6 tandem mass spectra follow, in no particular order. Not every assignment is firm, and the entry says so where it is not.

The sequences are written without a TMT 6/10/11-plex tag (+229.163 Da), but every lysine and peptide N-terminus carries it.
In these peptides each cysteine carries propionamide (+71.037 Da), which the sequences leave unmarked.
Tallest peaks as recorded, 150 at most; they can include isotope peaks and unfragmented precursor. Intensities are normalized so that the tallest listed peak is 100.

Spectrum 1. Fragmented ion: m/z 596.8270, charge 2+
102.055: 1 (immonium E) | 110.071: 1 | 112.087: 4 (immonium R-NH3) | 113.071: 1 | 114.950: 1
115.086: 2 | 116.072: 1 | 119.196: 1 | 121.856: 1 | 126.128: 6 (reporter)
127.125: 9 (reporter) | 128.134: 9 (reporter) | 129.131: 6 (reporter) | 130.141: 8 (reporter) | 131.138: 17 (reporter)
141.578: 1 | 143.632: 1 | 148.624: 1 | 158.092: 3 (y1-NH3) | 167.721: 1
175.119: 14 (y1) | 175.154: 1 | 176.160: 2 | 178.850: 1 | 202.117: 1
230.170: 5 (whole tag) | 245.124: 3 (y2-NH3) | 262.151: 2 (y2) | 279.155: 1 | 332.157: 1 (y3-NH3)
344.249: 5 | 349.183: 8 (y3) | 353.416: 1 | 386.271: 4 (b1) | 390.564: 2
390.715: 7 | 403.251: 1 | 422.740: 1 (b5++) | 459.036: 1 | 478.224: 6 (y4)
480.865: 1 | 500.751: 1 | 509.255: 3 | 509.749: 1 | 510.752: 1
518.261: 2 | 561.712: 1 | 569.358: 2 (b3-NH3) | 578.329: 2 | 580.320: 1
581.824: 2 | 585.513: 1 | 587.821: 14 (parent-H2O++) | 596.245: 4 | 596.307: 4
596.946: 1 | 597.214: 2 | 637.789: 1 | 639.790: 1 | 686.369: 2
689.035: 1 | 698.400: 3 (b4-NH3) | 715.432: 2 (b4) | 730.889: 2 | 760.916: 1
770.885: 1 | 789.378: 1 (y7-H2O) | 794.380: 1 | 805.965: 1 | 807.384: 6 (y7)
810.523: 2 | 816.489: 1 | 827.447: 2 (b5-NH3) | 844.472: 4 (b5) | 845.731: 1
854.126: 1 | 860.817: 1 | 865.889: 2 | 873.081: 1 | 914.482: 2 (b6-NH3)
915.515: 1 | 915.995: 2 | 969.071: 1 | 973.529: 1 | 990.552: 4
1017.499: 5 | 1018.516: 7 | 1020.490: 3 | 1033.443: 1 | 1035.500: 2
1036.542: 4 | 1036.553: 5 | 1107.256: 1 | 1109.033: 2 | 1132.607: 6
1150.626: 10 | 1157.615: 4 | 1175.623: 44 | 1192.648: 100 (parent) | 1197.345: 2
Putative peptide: RTVEESSR
Chance of being right: 80%

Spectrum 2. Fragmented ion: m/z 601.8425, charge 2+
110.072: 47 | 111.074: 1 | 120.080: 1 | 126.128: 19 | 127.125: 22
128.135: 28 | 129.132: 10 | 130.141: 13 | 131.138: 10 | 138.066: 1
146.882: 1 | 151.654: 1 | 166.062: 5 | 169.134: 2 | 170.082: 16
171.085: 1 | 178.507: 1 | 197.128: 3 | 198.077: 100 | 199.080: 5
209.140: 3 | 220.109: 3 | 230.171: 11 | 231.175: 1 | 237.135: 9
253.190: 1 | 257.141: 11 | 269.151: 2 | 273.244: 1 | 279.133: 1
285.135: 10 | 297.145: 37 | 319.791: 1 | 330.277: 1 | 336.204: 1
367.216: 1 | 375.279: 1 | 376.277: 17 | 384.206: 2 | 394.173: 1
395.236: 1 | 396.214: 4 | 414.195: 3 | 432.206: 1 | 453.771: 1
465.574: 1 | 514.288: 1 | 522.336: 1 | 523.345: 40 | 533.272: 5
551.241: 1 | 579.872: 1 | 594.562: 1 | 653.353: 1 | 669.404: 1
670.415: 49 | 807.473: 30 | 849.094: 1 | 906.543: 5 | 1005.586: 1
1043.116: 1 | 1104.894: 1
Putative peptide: no confident match

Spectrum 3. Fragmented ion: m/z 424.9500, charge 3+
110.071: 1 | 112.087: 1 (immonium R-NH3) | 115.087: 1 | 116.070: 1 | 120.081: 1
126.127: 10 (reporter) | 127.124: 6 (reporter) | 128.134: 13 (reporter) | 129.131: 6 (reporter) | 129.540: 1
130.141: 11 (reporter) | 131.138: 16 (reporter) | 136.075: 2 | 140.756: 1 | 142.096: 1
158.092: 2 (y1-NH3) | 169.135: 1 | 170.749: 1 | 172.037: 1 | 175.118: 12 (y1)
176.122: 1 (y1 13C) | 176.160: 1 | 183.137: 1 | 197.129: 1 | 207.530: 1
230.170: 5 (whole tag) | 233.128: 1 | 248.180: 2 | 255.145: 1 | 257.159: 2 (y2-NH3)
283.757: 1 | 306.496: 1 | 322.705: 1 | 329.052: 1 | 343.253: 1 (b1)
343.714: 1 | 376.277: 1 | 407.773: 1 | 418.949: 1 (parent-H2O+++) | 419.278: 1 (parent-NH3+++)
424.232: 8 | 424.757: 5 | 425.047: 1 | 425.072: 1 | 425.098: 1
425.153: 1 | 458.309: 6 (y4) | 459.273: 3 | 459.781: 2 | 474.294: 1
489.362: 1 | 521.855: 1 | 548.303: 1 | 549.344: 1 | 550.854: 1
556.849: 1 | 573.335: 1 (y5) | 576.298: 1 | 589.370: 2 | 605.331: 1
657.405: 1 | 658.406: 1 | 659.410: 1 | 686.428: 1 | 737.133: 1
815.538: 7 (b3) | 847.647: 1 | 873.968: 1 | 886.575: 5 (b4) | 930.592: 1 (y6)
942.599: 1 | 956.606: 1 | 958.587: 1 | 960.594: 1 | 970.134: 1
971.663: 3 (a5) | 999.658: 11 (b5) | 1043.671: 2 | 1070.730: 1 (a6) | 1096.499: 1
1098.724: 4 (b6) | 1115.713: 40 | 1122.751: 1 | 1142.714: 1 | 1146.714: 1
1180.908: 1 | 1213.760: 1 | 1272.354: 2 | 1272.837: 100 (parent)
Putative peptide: LKDALVR
Chance of being right: 85%
Mods: only the fixed ones; Precursor mass error: -3.9 ppm; Share of listed intensity explained: 68%; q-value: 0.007; Species: Mus musculus; Stretches of unproven order: none

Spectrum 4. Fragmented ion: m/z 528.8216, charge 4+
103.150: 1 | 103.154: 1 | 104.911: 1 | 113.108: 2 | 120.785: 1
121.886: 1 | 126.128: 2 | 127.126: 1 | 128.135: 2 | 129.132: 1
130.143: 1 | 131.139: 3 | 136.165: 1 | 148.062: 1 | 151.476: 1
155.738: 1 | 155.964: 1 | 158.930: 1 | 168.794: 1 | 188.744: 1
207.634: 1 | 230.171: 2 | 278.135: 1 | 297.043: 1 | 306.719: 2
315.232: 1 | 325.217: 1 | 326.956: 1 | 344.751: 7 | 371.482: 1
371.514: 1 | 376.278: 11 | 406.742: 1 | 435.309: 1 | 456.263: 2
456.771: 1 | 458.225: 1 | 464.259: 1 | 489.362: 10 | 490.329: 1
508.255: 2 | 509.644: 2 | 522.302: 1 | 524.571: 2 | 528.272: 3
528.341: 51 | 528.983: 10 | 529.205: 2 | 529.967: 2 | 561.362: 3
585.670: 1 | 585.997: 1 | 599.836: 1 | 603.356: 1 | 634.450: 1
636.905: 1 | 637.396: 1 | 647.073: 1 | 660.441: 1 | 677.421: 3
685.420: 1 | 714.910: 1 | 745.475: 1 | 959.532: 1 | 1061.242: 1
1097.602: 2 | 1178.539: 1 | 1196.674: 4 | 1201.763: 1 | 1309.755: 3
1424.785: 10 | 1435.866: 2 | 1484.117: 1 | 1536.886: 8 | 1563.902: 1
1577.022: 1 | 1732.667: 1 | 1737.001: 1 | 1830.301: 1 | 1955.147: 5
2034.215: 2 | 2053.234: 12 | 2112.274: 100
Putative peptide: unassigned

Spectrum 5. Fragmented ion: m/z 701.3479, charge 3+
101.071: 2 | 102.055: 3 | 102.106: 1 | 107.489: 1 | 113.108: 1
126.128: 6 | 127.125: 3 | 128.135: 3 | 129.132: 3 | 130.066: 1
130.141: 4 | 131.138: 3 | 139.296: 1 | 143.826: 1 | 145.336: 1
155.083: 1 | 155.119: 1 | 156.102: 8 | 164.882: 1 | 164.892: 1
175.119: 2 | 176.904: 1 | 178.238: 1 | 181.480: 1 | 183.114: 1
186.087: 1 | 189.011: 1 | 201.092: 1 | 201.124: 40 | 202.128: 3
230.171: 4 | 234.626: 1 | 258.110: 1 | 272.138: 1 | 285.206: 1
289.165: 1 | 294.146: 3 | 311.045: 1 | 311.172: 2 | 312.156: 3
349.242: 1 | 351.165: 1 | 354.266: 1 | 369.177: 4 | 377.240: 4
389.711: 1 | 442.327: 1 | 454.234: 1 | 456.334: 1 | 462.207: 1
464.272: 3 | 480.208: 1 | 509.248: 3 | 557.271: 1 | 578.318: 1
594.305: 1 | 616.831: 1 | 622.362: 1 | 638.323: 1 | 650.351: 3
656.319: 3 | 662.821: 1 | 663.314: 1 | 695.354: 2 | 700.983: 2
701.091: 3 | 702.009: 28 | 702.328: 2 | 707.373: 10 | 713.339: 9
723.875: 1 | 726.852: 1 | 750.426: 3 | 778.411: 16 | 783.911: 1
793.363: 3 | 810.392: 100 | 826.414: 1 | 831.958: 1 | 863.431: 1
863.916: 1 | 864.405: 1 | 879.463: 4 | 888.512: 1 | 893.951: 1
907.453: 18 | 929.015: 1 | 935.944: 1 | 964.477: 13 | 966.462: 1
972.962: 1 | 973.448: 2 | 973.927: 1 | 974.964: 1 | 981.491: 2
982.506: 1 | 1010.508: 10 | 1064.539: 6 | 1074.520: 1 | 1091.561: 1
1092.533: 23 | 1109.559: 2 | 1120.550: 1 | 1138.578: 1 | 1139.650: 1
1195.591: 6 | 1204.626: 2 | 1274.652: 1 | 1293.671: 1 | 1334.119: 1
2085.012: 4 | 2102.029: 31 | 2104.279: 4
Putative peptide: not identified

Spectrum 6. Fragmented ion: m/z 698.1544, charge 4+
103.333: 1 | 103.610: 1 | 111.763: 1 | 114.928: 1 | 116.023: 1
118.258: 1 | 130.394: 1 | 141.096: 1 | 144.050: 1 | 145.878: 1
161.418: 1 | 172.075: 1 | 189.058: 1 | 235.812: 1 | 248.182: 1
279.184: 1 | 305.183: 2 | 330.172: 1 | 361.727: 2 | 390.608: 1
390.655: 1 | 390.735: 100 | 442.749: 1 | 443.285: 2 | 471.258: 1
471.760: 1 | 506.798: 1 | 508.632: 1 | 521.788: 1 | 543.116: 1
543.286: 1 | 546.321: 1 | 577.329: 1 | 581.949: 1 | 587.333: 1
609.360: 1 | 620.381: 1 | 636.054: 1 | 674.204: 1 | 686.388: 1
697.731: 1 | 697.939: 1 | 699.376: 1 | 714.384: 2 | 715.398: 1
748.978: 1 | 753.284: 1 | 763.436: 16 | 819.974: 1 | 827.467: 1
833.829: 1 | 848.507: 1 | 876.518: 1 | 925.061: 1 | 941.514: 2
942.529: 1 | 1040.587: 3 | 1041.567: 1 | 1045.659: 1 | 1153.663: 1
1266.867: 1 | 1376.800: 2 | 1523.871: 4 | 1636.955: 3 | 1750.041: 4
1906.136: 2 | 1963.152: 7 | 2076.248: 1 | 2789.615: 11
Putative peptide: unassigned

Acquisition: Sampled organism(s): Mus musculus. The study asks how loss of fatty acid 2-hydroxylase (FA2H), the cause of spastic paraplegia 35, changes the protein make-up of central nervous system myelin. Brain myelin from wild-type and FA2H knockout mice aged 6, 13 and 17 months was compared by TMT-labelled quantitative proteomics. Protease for the digest: trypsin. Instrument = LTQ Orbitrap Velos. Peaks come from MaxQuant's processed lists, in which most multiply charged fragments are given as 1+.